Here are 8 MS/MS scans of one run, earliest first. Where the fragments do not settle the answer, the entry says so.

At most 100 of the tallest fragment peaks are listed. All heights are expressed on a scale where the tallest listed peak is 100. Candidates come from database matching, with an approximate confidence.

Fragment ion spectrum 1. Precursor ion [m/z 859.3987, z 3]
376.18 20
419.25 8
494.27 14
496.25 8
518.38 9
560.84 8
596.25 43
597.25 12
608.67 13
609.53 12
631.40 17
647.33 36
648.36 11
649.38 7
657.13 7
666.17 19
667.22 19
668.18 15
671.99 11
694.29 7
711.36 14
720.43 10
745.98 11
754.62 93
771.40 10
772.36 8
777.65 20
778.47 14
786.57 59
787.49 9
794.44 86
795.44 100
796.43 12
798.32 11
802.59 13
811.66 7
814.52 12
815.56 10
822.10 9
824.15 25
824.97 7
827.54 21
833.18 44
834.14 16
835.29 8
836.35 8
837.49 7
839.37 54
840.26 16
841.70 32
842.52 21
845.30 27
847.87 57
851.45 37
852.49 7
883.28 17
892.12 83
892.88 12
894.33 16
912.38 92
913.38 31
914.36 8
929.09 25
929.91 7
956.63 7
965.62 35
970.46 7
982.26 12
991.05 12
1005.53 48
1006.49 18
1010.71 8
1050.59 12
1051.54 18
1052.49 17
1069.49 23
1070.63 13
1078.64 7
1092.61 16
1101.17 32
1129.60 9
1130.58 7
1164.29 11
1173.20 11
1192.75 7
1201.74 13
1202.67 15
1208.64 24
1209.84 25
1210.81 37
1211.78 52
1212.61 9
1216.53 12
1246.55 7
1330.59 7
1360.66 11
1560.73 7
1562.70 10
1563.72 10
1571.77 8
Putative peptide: (+304.21)-GGGGNFGPGPGSNFR(+0.98)GGSDGYGSGR [0.90]
Formula: C102[13C]7H159N33[15N]2O38
Share of listed intensity explained: 50%
Protein's organism: Homo sapiens
Neutral mass: 2575.174 Da
Fragment assignments: 754.62 [b(14)++], 912.38 [y(10)], 794.44 [b(6)], 892.12 [y(19)++], 786.57 [y(16)++], 1005.53 [b(9)], 833.18 [b(15)++], 596.25 [y(6)], 851.45 [b(7)], 647.33 [b(5)], 965.62 [y(20)++], 1101.17 [b(21)++], 913.38 [y(10) isotope], 824.15 [b(15)-H2O++], 1069.49 [y(11)], 376.18 [y(4)], 1006.49 [b(9) isotope], 711.36 [y(7)], 1070.63 [y(11) isotope], 1201.74 [b(24)++], 608.67 [y(12)++], 1216.53 [y(12)], 991.05 [b(19)++], 597.25 [y(6) isotope], 1164.29 [b(23)-H2O++], 1360.66 [b(13)], 671.99 [b(13)-H2O++], 1173.20 [b(23)++], 798.32 [y(8)], 648.36 [b(5) isotope], 1129.60 [b(22)++], 1571.77 [y(16)], 419.25 [b(2)], 1010.71 [b(20)-H2O++], 1246.55 [b(12)], 1330.59 [y(13)], 956.63 [y(20)-H2O++], 694.29 [y(7)-NH3], 1192.75 [b(24)-H2O++]

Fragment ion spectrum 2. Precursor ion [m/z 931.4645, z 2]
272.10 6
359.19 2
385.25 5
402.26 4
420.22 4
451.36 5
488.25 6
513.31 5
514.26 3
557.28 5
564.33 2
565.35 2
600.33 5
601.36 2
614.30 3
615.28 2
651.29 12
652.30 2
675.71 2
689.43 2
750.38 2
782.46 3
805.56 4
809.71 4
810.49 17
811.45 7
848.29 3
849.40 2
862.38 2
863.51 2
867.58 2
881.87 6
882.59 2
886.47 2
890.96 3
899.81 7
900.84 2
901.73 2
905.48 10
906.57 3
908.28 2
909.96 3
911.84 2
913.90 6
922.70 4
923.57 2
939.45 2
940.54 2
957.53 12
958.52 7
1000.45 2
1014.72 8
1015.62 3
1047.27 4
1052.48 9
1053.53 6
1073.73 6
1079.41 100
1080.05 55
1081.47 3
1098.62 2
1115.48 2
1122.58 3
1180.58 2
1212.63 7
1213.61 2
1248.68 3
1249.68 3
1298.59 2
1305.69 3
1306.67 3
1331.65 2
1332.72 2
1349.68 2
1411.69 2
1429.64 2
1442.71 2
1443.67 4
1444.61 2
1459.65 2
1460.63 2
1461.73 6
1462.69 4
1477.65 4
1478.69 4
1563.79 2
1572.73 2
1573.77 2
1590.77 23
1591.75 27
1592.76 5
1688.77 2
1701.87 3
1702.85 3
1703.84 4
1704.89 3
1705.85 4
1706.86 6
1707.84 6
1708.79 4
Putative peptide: (+304.21)-DHGPVFGPC(+47.98)SQLPR [0.85]
Formula: C74[13C]7H125N21[15N]2O25S
Share of listed intensity explained: 33%
Protein's organism: Homo sapiens
Neutral mass: 1860.914 Da
Fragment assignments: 1591.75 [b(12) isotope], 1590.77 [b(12)], 810.49 [b(5)], 957.53 [b(6)], 905.48 [y(8)], 1052.48 [y(9)], 811.45 [b(5) isotope], 958.52 [b(6) isotope], 1053.53 [y(9) isotope], 272.10 [y(2)], 385.25 [y(3)], 513.31 [y(4)], 600.33 [y(5)], 557.28 [b(2)], 1477.65 [b(11)], 1478.69 [b(11) isotope], 420.22 [b(1)], 906.57 [y(8) isotope], 1248.68 [y(11)], 782.46 [a(5)], 614.30 [b(3)], 1305.69 [y(12)], 1349.68 [b(10)], 1442.71 [y(13)], 1460.63 [b(11)-NH3], 1459.65 [b(11)-H2O], 1331.65 [b(10)-H2O], 1332.72 [b(10)-H2O isotope], 1572.73 [b(12)-H2O], 601.36 [y(5) isotope]

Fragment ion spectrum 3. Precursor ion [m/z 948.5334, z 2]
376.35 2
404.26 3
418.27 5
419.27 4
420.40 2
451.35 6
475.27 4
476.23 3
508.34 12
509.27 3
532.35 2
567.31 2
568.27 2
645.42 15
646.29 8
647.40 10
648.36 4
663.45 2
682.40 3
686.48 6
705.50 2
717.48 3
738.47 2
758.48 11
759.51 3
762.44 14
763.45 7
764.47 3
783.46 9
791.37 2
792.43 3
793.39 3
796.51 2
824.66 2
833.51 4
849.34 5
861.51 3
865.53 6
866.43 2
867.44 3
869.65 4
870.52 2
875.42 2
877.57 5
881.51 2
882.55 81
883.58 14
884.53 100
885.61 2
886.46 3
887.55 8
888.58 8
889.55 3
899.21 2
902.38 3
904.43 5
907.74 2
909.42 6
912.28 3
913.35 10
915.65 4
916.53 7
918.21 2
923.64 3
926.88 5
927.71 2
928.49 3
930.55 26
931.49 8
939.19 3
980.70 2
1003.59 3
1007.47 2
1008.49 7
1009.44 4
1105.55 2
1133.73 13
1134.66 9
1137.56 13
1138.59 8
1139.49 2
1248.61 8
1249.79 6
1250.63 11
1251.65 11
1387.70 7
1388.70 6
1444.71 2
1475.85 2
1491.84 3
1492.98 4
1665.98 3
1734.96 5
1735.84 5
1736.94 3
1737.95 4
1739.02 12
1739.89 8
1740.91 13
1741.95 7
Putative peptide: (+304.21)-VQDDFVEIHGK(+304.21) isolated at M+1 [0.99]
Formula: C73[13C]14H137N17[15N]4O25
Share of listed intensity explained: 33%
Protein's organism: Homo sapiens
Neutral mass: 1895.052 Da (M+1 peak)
Fragment assignments: 645.42 [y(3)], 762.44 [b(4)], 1137.56 [b(7)], 1133.73 [y(7)], 508.34 [y(2)], 1250.63 [b(8)], 758.48 [y(4)], 1251.65 [b(8) isotope], 647.40 [b(3)], 1134.66 [y(7) isotope], 1138.59 [b(7) isotope], 1248.61 [y(8)], 646.29 [y(3) isotope], 887.55 [y(5)], 1387.70 [b(9)], 1008.49 [b(6)], 763.45 [b(4) isotope], 451.35 [y(1)], 909.42 [b(5)], 1249.79 [y(8) isotope], 1388.70 [b(9) isotope], 1009.44 [b(6) isotope], 648.36 [b(3) isotope], 759.51 [y(4) isotope], 682.40 [y(9)++], 1491.84 [y(10)], 509.27 [y(2) isotope], 404.26 [b(1)], 881.51 [a(5)], 1444.71 [b(10)], 532.35 [b(2)], 567.31 [y(7)++], 376.35 [a(1)]

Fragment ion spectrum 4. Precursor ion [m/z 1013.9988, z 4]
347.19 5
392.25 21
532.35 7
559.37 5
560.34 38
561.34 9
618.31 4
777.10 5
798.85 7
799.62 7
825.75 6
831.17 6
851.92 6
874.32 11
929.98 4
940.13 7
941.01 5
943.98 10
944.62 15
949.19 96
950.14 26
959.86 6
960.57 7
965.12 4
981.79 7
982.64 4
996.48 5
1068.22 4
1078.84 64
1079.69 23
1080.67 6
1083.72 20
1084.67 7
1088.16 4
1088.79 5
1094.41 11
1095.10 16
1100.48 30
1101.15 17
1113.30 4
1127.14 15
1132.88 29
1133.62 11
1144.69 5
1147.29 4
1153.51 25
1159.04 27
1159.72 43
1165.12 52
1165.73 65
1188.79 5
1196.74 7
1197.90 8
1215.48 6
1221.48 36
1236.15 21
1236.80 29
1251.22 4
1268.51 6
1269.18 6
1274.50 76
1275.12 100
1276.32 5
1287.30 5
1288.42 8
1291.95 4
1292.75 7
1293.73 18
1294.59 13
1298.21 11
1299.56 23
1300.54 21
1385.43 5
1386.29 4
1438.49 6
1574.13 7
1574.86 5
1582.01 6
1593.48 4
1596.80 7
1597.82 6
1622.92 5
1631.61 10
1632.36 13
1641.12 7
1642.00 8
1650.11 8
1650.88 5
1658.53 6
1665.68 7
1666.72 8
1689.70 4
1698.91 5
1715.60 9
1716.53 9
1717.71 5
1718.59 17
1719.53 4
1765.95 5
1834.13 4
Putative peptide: (+304.21)-SPAPPPPAVFPAARPEPGDGLSSPAGGSYETGDRDDGR isolated at M+1 [0.85]
Formula: C169[13C]7H268N48[15N]2O60
Share of listed intensity explained: 41%
Protein's organism: Homo sapiens
Neutral mass: 4051.966 Da (M+1 peak)
Fragment assignments: 949.19 [y(19)++], 1274.50 [y(25)++ or b(36)+++], 1078.84 [b(19)++], 1165.12 [y(35)+++], 560.34 [b(3)], 1100.48 [y(33)+++ or b(9)-H2O], 1132.88 [y(34)+++], 1159.04 [y(35)-H2O+++], 1299.56 [b(24)++], 392.25 [b(1)], 1236.15 [b(35)+++], 1083.72 [y(22)++], 1293.73 [b(37)+++], 874.32 [y(8)-NH3], 943.98 [b(16)++], 1631.61 [b(31)++], 561.34 [b(3) isotope], 532.35 [a(3)], 1196.74 [y(24)++], 831.17 [b(14)++], 347.19 [y(3)], 618.31 [y(5)]

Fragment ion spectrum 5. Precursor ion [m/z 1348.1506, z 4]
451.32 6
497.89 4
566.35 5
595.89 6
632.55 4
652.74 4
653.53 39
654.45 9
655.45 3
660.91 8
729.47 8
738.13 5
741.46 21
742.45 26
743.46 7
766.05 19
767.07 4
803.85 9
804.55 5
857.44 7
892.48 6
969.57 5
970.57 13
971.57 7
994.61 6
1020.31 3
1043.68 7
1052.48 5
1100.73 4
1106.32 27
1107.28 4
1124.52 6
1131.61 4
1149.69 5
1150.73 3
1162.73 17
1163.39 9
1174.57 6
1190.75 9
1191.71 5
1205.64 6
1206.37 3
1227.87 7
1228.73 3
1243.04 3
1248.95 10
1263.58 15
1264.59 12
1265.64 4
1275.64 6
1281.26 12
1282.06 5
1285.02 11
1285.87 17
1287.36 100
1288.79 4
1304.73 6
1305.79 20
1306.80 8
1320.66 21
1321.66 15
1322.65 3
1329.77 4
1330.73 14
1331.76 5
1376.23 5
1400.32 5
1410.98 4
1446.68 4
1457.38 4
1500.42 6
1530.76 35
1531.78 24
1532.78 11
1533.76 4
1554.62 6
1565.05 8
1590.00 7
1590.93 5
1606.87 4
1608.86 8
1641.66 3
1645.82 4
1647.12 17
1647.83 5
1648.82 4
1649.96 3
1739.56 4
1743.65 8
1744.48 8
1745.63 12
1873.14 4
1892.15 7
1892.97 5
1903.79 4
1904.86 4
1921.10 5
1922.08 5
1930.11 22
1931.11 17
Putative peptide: (+304.21)-QEK(+304.21)PVN(+0.98)GEDK(+304.21)GDSGVDTQNSEGNADEEDPLGPNC(+57.02)YYDK(+304.21) isolated at M+1 [0.85]
Formula: C202[13C]28H355N51[15N]8O86S
Share of listed intensity explained: 55%
Protein's organism: Homo sapiens
Neutral mass: 5388.573 Da (M+1 peak)
Fragment assignments: 1287.36 [b(28)+++ or y(20)-H2O++], 653.53 [b(6)++], 1530.76 [y(10)], 1106.32 [b(12)++], 1531.78 [y(10) isotope], 1930.11 [b(28)++], 1320.66 [y(8)], 1305.79 [b(6)], 766.05 [y(10)++], 1162.73 [a(5) or b(25)+++], 1263.58 [y(7)], 1321.66 [y(8) isotope], 1264.59 [y(7) isotope], 1285.02 [b(16)++], 1248.95 [b(27)+++], 1190.75 [b(5)], 803.85 [b(9)++], 729.47 [y(3)], 1306.80 [b(6) isotope], 660.91 [y(8)++], 1743.65 [b(25)++], 1565.05 [b(21)++], 1892.15 [y(29)++], 994.61 [b(3)], 892.48 [y(4)], 451.32 [y(1)], 595.89 [b(5)++], 1500.42 [b(20)++], 1052.48 [y(5)], 1191.71 [b(5) isotope], 566.35 [y(2)], 1288.79 [b(6)-NH3], 1903.79 [y(13)], 1645.82 [y(11)], 1904.86 [y(13) isotope], 1606.87 [b(9)]

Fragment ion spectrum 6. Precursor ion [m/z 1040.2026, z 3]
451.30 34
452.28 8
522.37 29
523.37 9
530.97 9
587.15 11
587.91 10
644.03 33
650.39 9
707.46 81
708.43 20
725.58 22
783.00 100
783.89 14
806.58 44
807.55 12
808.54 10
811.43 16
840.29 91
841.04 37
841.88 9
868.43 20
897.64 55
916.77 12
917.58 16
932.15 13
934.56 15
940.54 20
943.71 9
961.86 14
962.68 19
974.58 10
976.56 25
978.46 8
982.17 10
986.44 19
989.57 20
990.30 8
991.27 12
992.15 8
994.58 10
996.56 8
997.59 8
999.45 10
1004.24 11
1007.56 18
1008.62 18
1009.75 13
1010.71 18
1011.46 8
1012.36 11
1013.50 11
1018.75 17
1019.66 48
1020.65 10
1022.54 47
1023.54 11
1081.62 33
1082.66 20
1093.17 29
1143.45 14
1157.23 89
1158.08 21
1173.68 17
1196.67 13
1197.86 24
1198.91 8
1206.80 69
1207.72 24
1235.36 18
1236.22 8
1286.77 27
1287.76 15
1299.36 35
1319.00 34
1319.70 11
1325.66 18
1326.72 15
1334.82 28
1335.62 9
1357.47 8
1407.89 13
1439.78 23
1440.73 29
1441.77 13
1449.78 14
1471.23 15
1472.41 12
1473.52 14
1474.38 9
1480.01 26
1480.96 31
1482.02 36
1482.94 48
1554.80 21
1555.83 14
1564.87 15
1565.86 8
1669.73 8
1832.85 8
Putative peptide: (+304.21)-TSRPENAIIYN(+0.98)N(+0.98)NEDFQVGQAK(+304.21) [0.50]; (+304.21)-TSRPENAIIYN(+0.98)NN(+0.98)EDFQVGQAK(+304.21) [0.45]
Protein's organism: Homo sapiens
Neutral mass: 3117.586 Da
Fragment assignments for the first candidate: 783.00 [b(11)++], 840.29 [b(12)++], 1157.23 [b(17)++], 707.46 [y(4)], 1206.80 [b(18)++], 897.64 [b(13)++], 1019.66 [b(15)++], 806.58 [y(5)], 1299.36 [b(20)++], 451.30 [y(1)], 644.03 [b(9)++], 1081.62 [y(7)], 1093.17 [b(16)++], 522.37 [y(2)], 1334.82 [b(21)++], 1286.77 [b(9)], 1439.78 [y(10)], 725.58 [b(10)++], 1554.80 [y(11)], 708.43 [y(4) isotope], 989.57 [b(6)], 1082.66 [y(7) isotope], 1325.66 [y(9) or b(21)-H2O++], 1235.36 [b(19)++], 1173.68 [b(8)], 934.56 [y(6)], 1287.76 [b(9) isotope], 1564.87 [b(11)], 1449.78 [b(10)], 1555.83 [y(11) isotope], 1196.67 [y(8)], 807.55 [y(5) isotope], 523.37 [y(2) isotope], 650.39 [y(3)], 530.97 [b(7)++], 1669.73 [y(12)], 1832.85 [y(13)], 452.28 [y(1) isotope], 1357.47 [y(21)++], 1565.86 [b(11) isotope]

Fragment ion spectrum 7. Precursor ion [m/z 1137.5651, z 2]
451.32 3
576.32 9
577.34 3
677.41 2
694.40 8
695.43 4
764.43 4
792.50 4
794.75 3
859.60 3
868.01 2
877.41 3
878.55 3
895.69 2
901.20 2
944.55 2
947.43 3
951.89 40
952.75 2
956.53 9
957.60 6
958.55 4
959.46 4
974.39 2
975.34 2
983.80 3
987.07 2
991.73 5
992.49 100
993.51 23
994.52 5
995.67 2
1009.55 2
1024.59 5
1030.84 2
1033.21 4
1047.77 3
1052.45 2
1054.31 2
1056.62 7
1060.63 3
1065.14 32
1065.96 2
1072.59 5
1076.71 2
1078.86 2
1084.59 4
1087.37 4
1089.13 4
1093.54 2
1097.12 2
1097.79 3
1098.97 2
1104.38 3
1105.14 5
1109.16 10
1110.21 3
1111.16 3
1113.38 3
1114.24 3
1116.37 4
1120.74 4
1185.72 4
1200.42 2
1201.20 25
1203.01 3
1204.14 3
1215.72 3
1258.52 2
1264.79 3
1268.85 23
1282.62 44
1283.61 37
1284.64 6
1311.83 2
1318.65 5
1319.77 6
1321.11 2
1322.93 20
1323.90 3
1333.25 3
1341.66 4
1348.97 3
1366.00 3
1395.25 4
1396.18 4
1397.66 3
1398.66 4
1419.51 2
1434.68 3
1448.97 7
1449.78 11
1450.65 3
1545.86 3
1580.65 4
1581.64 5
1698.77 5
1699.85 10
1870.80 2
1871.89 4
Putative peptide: (+304.21)-VGDTSLDPNDFDFTVTGR(+14.02) [0.80]
Neutral mass: 2273.116 Da
Fragment assignments: 992.49 [b(7)], 1282.62 [y(11)], 1283.61 [y(11) isotope], 993.51 [b(7) isotope], 1699.85 [a(13)], 956.53 [y(8)], 576.32 [b(3)], 694.40 [y(6)], 957.60 [y(8) isotope], 1698.77 [y(15)], 1318.65 [b(10)], 695.43 [y(6) isotope], 764.43 [b(5)], 1397.66 [y(12)], 577.34 [b(3) isotope], 877.41 [b(6)], 1870.80 [y(17)]

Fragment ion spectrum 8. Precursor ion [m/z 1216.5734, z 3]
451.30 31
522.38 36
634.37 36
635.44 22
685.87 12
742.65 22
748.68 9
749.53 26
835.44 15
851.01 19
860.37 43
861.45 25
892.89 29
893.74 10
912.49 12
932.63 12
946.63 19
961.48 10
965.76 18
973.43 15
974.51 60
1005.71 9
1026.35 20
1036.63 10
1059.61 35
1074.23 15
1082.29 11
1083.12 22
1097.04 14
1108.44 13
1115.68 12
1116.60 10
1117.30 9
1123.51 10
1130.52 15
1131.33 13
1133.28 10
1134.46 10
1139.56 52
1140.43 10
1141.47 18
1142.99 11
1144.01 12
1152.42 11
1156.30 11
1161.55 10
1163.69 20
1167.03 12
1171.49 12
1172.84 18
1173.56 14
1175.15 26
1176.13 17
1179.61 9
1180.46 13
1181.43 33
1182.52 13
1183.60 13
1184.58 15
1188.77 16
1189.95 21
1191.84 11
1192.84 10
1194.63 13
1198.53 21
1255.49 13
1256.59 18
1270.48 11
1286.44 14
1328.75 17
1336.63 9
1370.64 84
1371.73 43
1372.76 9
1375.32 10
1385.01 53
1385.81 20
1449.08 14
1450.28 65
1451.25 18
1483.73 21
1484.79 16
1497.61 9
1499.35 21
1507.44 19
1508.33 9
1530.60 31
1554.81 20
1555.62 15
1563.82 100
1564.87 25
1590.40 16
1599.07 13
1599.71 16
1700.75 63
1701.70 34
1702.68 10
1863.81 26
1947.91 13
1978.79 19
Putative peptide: (+304.21)-TLDPDDM(+15.99)VYC(+57.02)GIYDNALDN(+0.98)DNYNLAK(+304.21) [0.90]; (+304.21)-TLDPDDM(+15.99)VYC(+57.02)GIYDN(+0.98)ALDNDNYNLAK(+304.21) [0.05]
Formula: C145[13C]14H241N33[15N]4O56S2
Share of listed intensity explained: 43%
Protein's organism: Homo sapiens
Neutral mass: 3646.698 Da
Fragment assignments for the first candidate: 1563.82 [b(24)++], 1370.64 [b(9)], 1450.28 [b(22)++], 1700.75 [b(12)], 974.51 [y(14)++], 634.37 [b(3)], 522.38 [y(2)], 1059.61 [y(16)++], 1701.70 [b(12) isotope], 1530.60 [b(10)], 451.30 [y(1)], 892.89 [y(13)++], 1863.81 [b(13)], 749.53 [y(4)], 635.44 [y(3)], 1554.81 [b(24)-H2O++], 1978.79 [b(14)], 1507.44 [b(23)++ or y(23)++], 1256.59 [y(8)], 1141.47 [y(7)], 1590.40 [b(25)-H2O++], 1484.79 [y(10)], 835.44 [y(12)++], 1108.44 [b(7)], 1947.91 [y(14)], 932.63 [b(13)++], 912.49 [y(5)], 961.48 [b(6)], 1179.61 [a(8)]

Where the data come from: The sample is from Homo sapiens. Conditions of this sample: material: retina (macular punch inferior to fovea); mixed in multiplex: post-mortem interval 12 h and 18 h, 7 donors; fraction: high pH fraction 21% acetonitrile. Protease used: trypsin. Setup: Orbitrap Eclipse, CID. MS2 resolution: low (0.5 m/z tolerance).